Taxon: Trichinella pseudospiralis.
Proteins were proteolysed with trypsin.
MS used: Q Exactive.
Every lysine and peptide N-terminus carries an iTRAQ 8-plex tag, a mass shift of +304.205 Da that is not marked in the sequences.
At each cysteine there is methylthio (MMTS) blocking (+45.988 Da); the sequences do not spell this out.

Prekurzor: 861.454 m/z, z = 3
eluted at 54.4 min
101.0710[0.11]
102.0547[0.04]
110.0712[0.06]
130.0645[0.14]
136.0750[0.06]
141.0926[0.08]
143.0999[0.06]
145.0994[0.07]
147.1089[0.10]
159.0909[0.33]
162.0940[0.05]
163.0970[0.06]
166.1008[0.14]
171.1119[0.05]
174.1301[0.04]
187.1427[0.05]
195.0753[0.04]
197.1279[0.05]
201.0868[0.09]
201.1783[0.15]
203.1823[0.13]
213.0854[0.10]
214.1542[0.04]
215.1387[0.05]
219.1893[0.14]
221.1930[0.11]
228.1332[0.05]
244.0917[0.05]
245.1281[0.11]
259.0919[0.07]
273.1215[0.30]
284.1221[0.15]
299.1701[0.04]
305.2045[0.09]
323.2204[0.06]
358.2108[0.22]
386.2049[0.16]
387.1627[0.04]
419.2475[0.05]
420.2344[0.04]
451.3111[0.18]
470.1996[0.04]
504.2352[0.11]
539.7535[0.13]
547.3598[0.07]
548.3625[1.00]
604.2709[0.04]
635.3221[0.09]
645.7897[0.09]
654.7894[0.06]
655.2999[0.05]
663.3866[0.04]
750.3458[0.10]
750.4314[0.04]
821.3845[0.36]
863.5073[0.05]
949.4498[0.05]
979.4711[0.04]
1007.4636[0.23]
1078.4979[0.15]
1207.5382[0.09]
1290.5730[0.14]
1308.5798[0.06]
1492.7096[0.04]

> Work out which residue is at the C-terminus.
Residue: lysine (K).

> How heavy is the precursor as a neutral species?
Using (m/z − 1.00728) × 3, the mass is 2581.340 Da.

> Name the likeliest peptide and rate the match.
NTDN[Deamidated]AWAETIAVQISDPK
Assignment confidence: 95%
Alternatives: N[Deamidated]TDNAWAETIAVQISDPK [5%]

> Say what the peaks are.
y2 (548.3625); b5 (821.3845); W immonium (159.0909); b6 (1007.4636); y1 (451.3111); b7 (1078.4979); b9-H2O (1290.5730); Q immonium (101.0710); internal DP (213.0854); b4 (750.3458); b3 (635.3221); b8 (1207.5382); b9 (1308.5798); y5 (863.5073); internal VQ (228.1332); b1 (419.2475); internal AV (171.1119); y4 (750.4314); a6 (979.4711); b11 (1492.7096); y3 (663.3866); internal AVQ (299.1701); E immonium (102.0547); internal WAE (387.1627)

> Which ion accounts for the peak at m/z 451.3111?
m/z 451.3111 = y1; the last residue (K), charge 1+.

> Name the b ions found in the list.
b1, b3, b4, b5, b6, b7, b8, b9 and b11.

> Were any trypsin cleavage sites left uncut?
No, none.